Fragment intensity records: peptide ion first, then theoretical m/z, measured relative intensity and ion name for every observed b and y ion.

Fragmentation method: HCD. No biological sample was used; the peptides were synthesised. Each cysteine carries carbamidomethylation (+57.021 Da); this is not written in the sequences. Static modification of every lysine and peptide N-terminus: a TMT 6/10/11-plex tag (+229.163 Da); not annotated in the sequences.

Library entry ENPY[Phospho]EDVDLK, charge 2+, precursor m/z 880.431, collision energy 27
473.26 [100] = b2
489.36 [76] = y2
359.21 [35] = b1
1287.61 [31] = y8
376.28 [29] = y1
474.27 [23] = y6++
703.46 [22] = y4
1271.50 [22] = b8
1057.41 [14] = b6
604.39 [10] = y3
1401.65 [7] = y9
818.48 [6] = y5
1384.59 [5] = b9
644.31 [3] = y8++
942.38 [3] = b5
570.31 [2] = b3
701.33 [2] = y9++
813.34 [2] = b4
947.52 [2] = y6
1156.48 [2] = b7

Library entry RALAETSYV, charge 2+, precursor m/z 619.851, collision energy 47
385.74 [100] = b5++
770.47 [57] = b5
281.15 [30] = y2
386.27 [30] = b1
321.22 [28] = b4++
118.09 [24] = y1
641.43 [24] = b4
570.39 [22] = b3
436.26 [21] = b6++
871.52 [18] = b6
457.31 [14] = b2
479.78 [14] = b7++

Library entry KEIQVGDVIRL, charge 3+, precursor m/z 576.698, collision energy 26
614.87 [100] = b7++
615.38 [57] = y5
500.36 [46] = y4
479.31 [33] = b4++
358.74 [32] = b2++
415.28 [26] = b3++
664.40 [22] = b8++
528.84 [20] = b5++
672.40 [11] = y6
557.36 [10] = b6++
720.94 [9] = b9++
899.53 [9] = y8
401.29 [8] = y3
771.47 [8] = y7
294.22 [6] = b1++
288.20 [3] = y2
1012.61 [3] = y9
132.10 [2] = y1
1141.66 [2] = y10
716.47 [1] = b2

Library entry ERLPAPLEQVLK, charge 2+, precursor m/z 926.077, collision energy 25
893.54 [100] = b6
376.28 [57] = y1
746.97 [45] = y11++
716.49 [26] = y4
1475.88 [26] = b11
489.36 [20] = y2
1223.76 [20] = y9
1135.67 [19] = b8
628.40 [14] = b3
738.44 [13] = b11++
1055.67 [13] = y7
515.31 [12] = b2
796.49 [12] = b5
1336.84 [9] = y10
1362.79 [9] = b10
588.43 [6] = y3
681.90 [6] = b10++
1263.73 [4] = b9

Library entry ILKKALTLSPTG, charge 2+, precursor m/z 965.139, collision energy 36
828.57 [100] = b9++
728.52 [85] = b7++
785.06 [67] = b8++
677.99 [48] = b6++
274.14 [31] = y3
343.25 [15] = b1
813.60 [12] = b3
361.17 [11] = y4
927.62 [8] = b11++
456.34 [6] = b2
794.02 [5] = y11++
1456.02 [5] = b7
177.09 [4] = y2
1241.89 [4] = b5
1354.98 [4] = b6
1116.68 [3] = y9
1170.85 [3] = b4
1569.11 [3] = b8
1656.14 [3] = b9
877.10 [2] = b10++
1473.94 [2] = y10
1587.02 [2] = y11
737.47 [1] = y10++

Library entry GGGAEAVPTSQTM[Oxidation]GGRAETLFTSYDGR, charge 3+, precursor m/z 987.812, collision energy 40
232.14 [100] = y2
672.35 [89] = b6
771.42 [70] = b7
601.31 [56] = b5
175.12 [16] = y1
472.27 [13] = b4
1059.51 [10] = y9
1259.59 [10] = y11
845.38 [9] = y7
597.26 [8] = y5
958.46 [8] = y8
401.23 [7] = b3
765.37 [7] = y14++
287.19 [6] = b1
698.31 [6] = y6
344.21 [5] = b2
1188.55 [5] = y10
347.17 [4] = y3
969.52 [4] = b9
1056.55 [4] = b10
510.23 [3] = y4
299.14 [2] = y5++
736.86 [2] = y13++

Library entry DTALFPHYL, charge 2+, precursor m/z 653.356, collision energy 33
777.43 [100] = b5
506.28 [87] = b7++
630.37 [62] = b4
529.28 [23] = y4
517.28 [15] = b3
587.81 [15] = b8++
432.22 [11] = y3
295.17 [9] = y2
345.20 [3] = b1
446.24 [3] = b2
874.49 [3] = b6
1011.55 [3] = b7
676.35 [2] = y5

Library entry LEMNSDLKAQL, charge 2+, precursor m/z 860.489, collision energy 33
794.94 [100] = b10++
695.39 [71] = b8++
730.91 [61] = b9++
801.54 [58] = y5
919.44 [58] = b6
472.30 [44] = b2
343.25 [37] = b1
688.46 [20] = y4
1248.68 [18] = y9
1377.72 [18] = y10
603.34 [16] = b3
717.38 [15] = b4
1003.60 [14] = y7
1117.64 [14] = y8
1032.52 [10] = b7
916.57 [7] = y6
260.16 [3] = y2